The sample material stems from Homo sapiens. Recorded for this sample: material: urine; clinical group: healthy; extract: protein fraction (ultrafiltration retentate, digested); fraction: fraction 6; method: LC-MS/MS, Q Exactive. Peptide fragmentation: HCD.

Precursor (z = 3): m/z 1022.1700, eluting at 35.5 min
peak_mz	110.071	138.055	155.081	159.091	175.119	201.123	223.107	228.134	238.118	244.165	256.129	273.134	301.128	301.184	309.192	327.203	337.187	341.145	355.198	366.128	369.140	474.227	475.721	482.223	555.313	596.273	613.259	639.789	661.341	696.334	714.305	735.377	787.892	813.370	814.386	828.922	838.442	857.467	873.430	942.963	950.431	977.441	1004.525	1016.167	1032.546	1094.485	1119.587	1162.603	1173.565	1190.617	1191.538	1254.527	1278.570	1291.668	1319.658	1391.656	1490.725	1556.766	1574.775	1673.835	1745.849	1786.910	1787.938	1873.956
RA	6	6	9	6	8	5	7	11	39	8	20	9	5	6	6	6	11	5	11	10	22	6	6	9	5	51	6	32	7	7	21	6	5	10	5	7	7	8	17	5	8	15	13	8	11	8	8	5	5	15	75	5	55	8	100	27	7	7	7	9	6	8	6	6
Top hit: [-17.0265]-QEGALPRPSISAEPGTVISPGSHVTFMC[+57.0215]R
Est. probability: 99%
Molecular formula: C132H210N38O42S2
Mass error: -0.8 ppm
Matched intensity: 78%
From protein: Leukocyte-associated immunoglobulin-like receptor 2 (LAIR2, Q6ISS4)
Interpreted peaks:
  110.071 imm. H
  155.081 int. PG
  175.119 y1
  201.123 int. SI
  238.118 int. PGT-H2O
  256.129 int. PGT
  341.145 a4
  355.198 int. PGTV
  369.140 b4
  475.721 y7++
  482.223 b5
  555.313 int. PGTVIS
  596.273 y10++
  613.259 y4
  639.789 y11++
  696.334 y12++
  714.305 y5
  735.377 b7
  787.892 b16++
  813.370 y6
  828.922 b17-NH3++
  873.430 y16++
  950.431 y7
  1016.167 parent-H2O+++
  1032.546 b10
  1094.485 y9
  1119.587 b11
  1190.617 b12
  1191.538 y10
  1278.570 y11
  1291.668 a13
  1319.658 b13
  1391.656 y12
  1490.725 y13
  1556.766 b16-H2O
  1574.775 b16
  1673.835 b17
  1745.849 y16
  1873.956 b19